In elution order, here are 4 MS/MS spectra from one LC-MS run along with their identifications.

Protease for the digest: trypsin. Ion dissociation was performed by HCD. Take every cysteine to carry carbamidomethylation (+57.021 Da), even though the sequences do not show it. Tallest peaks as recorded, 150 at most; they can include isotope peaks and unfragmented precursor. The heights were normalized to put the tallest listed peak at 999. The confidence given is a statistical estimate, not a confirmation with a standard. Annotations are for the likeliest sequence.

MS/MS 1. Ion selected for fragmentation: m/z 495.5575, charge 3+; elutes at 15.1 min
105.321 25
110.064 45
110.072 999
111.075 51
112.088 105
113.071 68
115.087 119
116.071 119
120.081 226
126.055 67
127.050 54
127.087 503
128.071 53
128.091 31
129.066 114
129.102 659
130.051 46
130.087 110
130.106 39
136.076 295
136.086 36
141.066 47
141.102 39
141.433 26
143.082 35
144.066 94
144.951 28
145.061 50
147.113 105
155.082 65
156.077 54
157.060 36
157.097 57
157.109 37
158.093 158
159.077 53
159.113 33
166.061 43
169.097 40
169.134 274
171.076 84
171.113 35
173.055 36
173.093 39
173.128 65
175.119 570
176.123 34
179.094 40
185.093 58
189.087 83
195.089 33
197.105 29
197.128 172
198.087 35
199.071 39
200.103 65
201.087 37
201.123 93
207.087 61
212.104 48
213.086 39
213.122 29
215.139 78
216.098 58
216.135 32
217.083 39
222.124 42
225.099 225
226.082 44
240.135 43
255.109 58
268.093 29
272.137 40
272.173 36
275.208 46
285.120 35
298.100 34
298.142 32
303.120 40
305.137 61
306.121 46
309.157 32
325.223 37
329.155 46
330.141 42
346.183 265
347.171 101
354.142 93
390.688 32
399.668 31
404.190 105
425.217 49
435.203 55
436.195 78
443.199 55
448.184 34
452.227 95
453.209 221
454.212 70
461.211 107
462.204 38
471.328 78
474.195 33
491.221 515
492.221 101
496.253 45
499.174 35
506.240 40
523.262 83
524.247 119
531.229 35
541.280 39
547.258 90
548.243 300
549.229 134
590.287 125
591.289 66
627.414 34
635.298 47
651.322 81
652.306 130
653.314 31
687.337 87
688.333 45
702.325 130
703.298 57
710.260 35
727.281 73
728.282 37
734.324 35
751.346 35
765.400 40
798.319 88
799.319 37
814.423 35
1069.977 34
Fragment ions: y_1+ +R = 175.12 | y_3+ +GD = 347.17 | y_4+ +G = 404.19 | y_5+ +S = 491.22 | y_6+ +V = 590.29 | y_7+ +P = 687.34 | b_4+ = 499.17 | b_6+ +ID = 727.28 | b_7+ +A = 798.32 | b_7++ = 399.67 | b_8++ +P = 448.18 | y_1-H2O+ = 157.11 | y_1-NH3+ = 158.09 | y_2-H2O+ = 272.14 | y_3-H2O+ = 329.16 | y_3-NH3+ = 330.14 | y_5-NH3+ = 474.20 | b_6-NH3+ = 710.26 | int HSID = 453.21 | imm. H = 110.07 | imm. R-NH3 = 112.09 | imm. H iso1 = 111.08 | y_1+ iso1 = 176.12 | int HSID iso1 = 454.21 | y_5+ iso1 = 492.22 | y_6+ iso1 = 591.29 | b_6+ iso1 = 728.28 | b_7+ iso1 = 799.32
Candidate sequences:
- NCHSIDAPVSGGDR [99%]
Theoretical neutral mass: 1483.6474 Da | Stretches of unproven order: N1-S4, I5-D6, G12-D13

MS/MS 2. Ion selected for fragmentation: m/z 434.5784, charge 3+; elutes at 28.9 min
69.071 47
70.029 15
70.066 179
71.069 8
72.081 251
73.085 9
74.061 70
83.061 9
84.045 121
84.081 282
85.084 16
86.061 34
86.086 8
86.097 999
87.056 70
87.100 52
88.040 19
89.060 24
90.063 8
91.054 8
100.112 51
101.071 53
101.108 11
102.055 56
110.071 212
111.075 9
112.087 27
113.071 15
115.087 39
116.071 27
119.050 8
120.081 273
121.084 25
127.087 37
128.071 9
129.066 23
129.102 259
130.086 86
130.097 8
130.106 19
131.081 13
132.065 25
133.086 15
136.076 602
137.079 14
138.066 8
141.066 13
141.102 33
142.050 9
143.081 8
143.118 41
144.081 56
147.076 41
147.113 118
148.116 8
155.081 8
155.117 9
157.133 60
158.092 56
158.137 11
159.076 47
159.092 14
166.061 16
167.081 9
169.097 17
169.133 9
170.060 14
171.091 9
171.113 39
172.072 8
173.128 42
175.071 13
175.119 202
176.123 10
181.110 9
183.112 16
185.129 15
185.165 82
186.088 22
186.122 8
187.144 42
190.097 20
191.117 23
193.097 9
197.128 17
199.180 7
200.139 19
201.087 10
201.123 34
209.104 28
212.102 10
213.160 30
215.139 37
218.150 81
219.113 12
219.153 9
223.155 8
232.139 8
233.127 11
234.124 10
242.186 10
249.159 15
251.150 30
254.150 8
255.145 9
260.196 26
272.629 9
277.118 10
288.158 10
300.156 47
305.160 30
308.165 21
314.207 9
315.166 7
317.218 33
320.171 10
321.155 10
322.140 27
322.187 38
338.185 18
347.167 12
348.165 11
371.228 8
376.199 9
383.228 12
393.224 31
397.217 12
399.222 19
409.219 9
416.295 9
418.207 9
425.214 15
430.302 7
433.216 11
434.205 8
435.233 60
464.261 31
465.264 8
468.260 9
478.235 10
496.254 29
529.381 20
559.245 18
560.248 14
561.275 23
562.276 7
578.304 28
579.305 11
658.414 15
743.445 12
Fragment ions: y_1+ +K = 147.11 | y_1++ = 74.06 | y_2+ +A = 218.15 | y_3+ +V = 317.22 | y_4+ +I = 430.30 | b_2+ +SS = 175.07 | b_3+ +L = 288.16 | b_4+ +H = 425.21 | b_5+ +A = 496.25 | y_1-H2O+ = 129.10 | y_1-NH3+ = 130.09 | y_2-H2O+ = 200.14 | y_2-NH3+ = 201.12 | a_2+ = 147.08 | a_4+ = 397.22 | int TIV = 314.21 | int SLH-H2O = 320.17 | int LHA = 322.19 | int SLH = 338.19 | int SLHA = 409.22 | imm. V = 72.08 | imm. Q-NH3 = 84.05 | imm. K-NH3 = 84.08 | imm. L/I = 86.10 | imm. Q = 101.07 | imm. K = 101.11 | imm. H = 110.07 | imm. F = 120.08 | imm. V iso1 = 73.09 | imm. K-NH3 iso1 = 85.08 | imm. L/I iso1 = 87.10 | imm. H iso1 = 111.08 | imm. F iso1 = 121.08 | y_1-H2O+ iso1 = 130.11 | y_1+ iso1 = 148.12 | y_2+ iso1 = 219.15
Candidate sequences:
- SSLHAFQTIVAK [99%]
Theoretical neutral mass: 1300.7139 Da | Stretches of unproven order: F6-T8

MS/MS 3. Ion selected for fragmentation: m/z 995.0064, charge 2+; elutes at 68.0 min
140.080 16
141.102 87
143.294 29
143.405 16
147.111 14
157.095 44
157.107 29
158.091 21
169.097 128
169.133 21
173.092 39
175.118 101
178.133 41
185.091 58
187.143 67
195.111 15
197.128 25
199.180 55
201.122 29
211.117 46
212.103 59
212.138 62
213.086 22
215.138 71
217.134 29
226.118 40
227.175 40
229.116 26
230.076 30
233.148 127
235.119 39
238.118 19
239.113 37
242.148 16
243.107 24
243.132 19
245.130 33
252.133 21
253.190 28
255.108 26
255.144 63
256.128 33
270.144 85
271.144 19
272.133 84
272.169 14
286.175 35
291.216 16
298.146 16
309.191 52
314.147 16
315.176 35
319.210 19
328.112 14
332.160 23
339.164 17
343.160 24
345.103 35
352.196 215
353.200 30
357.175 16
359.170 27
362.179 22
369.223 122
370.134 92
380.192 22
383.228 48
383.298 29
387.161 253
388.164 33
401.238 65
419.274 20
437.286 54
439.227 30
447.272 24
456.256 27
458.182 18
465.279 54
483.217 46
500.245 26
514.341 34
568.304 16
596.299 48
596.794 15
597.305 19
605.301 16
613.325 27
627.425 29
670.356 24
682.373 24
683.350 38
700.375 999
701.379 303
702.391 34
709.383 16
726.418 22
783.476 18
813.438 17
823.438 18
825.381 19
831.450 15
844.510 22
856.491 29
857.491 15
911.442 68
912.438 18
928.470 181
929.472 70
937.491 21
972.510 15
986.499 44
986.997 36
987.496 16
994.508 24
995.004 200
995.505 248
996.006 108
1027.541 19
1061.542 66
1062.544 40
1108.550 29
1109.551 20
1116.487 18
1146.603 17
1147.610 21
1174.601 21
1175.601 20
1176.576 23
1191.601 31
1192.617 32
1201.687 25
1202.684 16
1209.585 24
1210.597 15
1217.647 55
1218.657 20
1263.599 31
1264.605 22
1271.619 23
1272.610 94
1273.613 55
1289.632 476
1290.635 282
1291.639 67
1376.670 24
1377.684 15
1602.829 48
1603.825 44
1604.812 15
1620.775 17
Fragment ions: y_1+ +R = 175.12 | y_2+ +P = 272.17 | y_3+ +P = 369.22 | y_4+ +S = 456.26 | y_6+ +PF = 700.38 | y_9+ +VFD = 1061.54 | y_10+ +D = 1176.58 | y_11+ +S = 1263.60 | y_12+ +L = 1376.67 | y_14+ +LL = 1602.83 | b_2+ +RD = 272.13 | b_3+ +D = 387.16 | b_4+ +L = 500.25 | b_5+ +L = 613.33 | b_6+ +L = 726.42 | b_7+ +S = 813.44 | b_8+ +D = 928.47 | b_9+ +V = 1027.54 | b_10+ +F = 1174.60 | b_11+ +D = 1289.63 | b_14+ +PFS = 1620.78 | y_1-H2O+ = 157.11 | y_1-NH3+ = 158.09 | y_2-NH3+ = 255.14 | y_3-NH3+ = 352.20 | y_4-NH3+ = 439.23 | y_6-H2O+ = 682.37 | y_6-NH3+ = 683.35 | b_2-NH3+ = 255.11 | b_3-NH3+ = 370.13 | b_4-NH3+ = 483.22 | b_5-NH3+ = 596.30 | b_6-NH3+ = 709.38 | b_8-NH3+ = 911.44 | b_11-H2O+ = 1271.62 | b_11-NH3+ = 1272.61 | a_3+ = 359.17 | a_10+ = 1146.60 | precursor-NH3++ = 986.50 | precursor++ = 995.00 | int SP-CO = 157.10 | int SP = 185.09 | int PP = 195.11 | int LL-CO = 199.18 | int LS = 201.12 | int DP = 213.09 | int PF-CO = 217.13 | int LL = 227.18 | int DL = 229.12 | int PF = 245.13 | int PFS-H2O = 314.15 | int PFS = 332.16 | y_3-NH3+ iso1 = 353.20 | b_3+ iso1 = 388.16 | b_5-NH3+ iso1 = 597.31 | y_6+ iso1 = 701.38 | b_8-NH3+ iso1 = 912.44 | b_8+ iso1 = 929.47 | precursor-NH3++ iso1 = 987.00 | precursor-NH3++ iso2 = 987.50 | precursor++ iso1 = 995.51 | precursor++ iso2 = 996.01 | y_9+ iso1 = 1062.54 | a_10+ iso1 = 1147.61 | b_10+ iso1 = 1175.60 | y_11+ iso1 = 1264.61 | b_11-NH3+ iso1 = 1273.61 | b_11+ iso1 = 1290.64 | b_11+ iso2 = 1291.64 | y_12+ iso1 = 1377.68 | y_14+ iso1 = 1603.83
Candidate sequences:
- RDDLLLSDVFDPFSPPR [99%]
Theoretical neutral mass: 1988.0003 Da | Stretches of unproven order: R1-D2, P12-F13

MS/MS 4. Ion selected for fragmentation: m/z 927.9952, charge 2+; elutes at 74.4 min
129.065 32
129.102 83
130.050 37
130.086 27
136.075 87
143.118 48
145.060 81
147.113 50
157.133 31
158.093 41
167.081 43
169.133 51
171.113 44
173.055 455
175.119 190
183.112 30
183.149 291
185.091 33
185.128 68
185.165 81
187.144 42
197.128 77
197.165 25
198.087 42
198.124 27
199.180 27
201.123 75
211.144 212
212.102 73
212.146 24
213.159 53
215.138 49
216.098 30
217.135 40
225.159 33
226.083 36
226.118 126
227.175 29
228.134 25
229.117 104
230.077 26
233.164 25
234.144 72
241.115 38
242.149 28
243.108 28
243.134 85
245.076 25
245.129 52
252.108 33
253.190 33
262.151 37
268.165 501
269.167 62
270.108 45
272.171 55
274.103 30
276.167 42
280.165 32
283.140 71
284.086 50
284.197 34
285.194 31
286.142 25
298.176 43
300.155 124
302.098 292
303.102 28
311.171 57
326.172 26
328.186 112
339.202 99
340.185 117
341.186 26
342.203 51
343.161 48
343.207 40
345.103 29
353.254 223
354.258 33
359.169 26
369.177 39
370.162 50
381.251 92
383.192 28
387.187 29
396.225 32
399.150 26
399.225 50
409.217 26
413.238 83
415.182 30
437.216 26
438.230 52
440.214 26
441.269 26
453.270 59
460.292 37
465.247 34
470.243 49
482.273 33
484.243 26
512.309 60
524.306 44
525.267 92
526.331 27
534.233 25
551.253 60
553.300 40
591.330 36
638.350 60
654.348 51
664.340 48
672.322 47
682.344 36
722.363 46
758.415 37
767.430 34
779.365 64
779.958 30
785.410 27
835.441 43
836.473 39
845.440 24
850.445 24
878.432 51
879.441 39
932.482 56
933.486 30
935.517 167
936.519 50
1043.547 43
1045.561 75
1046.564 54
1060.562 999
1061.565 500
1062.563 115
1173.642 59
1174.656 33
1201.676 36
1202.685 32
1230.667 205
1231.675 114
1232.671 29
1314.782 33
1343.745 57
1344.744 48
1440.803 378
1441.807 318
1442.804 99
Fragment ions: y_1+ +R = 175.12 | y_2+ +T = 276.17 | y_4+ +AL = 460.29 | y_5+ +M = 591.33 | y_6+ +M = 722.36 | y_7+ +L = 835.44 | y_9+ +PQ = 1060.56 | y_10+ +I = 1173.64 | y_11+ +G = 1230.67 | y_12+ +L = 1343.75 | y_13+ +P = 1440.80 | b_2+ +GD = 173.06 | b_3+ +E = 302.10 | b_4+ +L = 415.18 | b_7+ +PLG = 682.34 | y_1-NH3+ = 158.09 | y_9-NH3+ = 1043.55 | b_3-H2O+ = 284.09 | a_2+ = 145.06 | a_3+ = 274.10 | a_4+ = 387.19 | a_7+ = 654.35 | int PLG = 268.17 | int LGI = 284.20 | int IPQ = 339.20 | int ELP = 340.19 | int LPLG = 381.25 | int GIPQ = 396.23 | int ELPL = 453.27 | int PQLM = 470.24 | int PQLMMA = 672.32 | int PLG iso1 = 269.17 | b_3+ iso1 = 303.10 | int ELP iso1 = 341.19 | y_9+ iso1 = 1061.57 | y_9+ iso2 = 1062.56 | y_10+ iso1 = 1174.66 | y_11+ iso1 = 1231.68 | y_11+ iso2 = 1232.67 | y_12+ iso1 = 1344.74 | y_13+ iso1 = 1441.81 | y_13+ iso2 = 1442.80
Candidate sequences:
- GDELPLGIPQLMMALTR [99%]
Theoretical neutral mass: 1853.9743 Da | Stretches of unproven order: G1-D2, P9-Q10, A14-L15